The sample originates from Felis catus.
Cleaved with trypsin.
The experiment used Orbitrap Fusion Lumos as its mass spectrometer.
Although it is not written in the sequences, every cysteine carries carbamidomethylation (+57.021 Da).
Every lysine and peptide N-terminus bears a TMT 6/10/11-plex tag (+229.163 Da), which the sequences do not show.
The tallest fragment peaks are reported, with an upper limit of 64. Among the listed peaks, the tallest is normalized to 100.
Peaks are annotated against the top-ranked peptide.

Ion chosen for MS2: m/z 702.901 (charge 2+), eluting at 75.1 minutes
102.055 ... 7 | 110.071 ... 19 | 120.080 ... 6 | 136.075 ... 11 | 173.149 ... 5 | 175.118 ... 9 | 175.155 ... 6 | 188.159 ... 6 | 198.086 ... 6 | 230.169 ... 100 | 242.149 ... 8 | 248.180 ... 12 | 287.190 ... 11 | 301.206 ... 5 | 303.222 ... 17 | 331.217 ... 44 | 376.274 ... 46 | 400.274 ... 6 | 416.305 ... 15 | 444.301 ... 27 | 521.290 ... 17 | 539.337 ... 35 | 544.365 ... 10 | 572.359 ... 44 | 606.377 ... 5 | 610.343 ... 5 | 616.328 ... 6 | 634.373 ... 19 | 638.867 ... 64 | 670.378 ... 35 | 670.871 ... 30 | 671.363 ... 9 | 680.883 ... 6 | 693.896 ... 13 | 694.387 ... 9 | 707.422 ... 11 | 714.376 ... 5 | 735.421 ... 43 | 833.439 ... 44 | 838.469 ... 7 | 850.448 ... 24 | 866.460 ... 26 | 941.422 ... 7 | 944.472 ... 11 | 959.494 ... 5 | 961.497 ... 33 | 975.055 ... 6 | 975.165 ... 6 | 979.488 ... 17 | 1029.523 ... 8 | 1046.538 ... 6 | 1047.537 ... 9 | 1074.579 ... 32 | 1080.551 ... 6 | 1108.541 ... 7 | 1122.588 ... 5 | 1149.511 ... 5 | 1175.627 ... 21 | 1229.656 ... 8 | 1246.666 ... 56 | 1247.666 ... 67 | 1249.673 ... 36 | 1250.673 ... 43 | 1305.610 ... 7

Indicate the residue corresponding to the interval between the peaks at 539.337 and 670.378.
Gap of 131.041 observed, consistent with residue mass 131.040 for methionine (M).

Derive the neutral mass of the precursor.
It comes to 1403.787 Da, via (m/z − 1.00728) × 2.

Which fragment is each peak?
376.27 (y1); 539.34 (y2); 670.38 (y3); 833.44 (y4); 961.50 (y5); 1074.58 (y6); 331.22 (b1); 444.30 (b2); 572.36 (b3); 735.42 (b4); 866.46 (b5); 1029.52 (b6); 944.47 (y5-NH3); 303.22 (a1); 416.31 (a2); 544.37 (a3); 707.42 (a4); 838.47 (a5); 693.90 (precursor-H2O++); 694.39 (precursor-NH3++); 242.15 (int IQ); 136.08 (immonium Y); 230.17 (intact tag)

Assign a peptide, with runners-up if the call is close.
1) TIQYMYK (very strong)